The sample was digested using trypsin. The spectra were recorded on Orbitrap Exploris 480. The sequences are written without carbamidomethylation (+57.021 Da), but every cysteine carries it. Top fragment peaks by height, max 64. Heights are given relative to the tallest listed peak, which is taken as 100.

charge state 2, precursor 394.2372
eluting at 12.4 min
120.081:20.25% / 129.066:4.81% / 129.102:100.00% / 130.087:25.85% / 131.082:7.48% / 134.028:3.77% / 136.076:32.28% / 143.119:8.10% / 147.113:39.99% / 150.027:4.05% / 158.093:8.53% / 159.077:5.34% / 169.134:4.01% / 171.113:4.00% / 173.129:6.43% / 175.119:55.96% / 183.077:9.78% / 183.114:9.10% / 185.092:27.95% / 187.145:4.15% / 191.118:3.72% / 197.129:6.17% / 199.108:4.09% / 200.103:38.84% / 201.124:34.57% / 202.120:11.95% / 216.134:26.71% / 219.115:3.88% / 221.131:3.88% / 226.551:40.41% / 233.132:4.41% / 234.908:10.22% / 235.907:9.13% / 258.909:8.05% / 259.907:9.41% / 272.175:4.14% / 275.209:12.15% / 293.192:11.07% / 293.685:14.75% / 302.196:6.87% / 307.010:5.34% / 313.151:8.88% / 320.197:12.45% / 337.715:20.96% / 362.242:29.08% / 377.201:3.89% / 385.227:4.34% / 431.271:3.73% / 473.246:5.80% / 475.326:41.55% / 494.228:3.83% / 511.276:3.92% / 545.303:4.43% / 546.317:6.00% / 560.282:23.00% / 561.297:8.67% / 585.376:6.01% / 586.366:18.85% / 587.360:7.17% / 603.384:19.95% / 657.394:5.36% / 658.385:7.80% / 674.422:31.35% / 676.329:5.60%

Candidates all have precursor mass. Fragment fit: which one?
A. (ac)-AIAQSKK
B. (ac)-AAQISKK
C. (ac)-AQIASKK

B, that is, (ac)-AAQISKK.

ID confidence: very strong, 99%
Ions assigned: {"y1": 147.11, "y2": 275.21, "y3": 362.24, "y4": 475.33, "y5": 603.38, "y5^2": 302.20, "y6": 674.42, "y6^2": 337.72, "b2": 185.09, "b3": 313.15, "y1-H2O": 129.10, "y1-NH3": 130.09, "y5-H2O": 585.38, "y5-H2O^2": 293.19, "y5-NH3^2": 293.69, "y6-NH3": 657.39}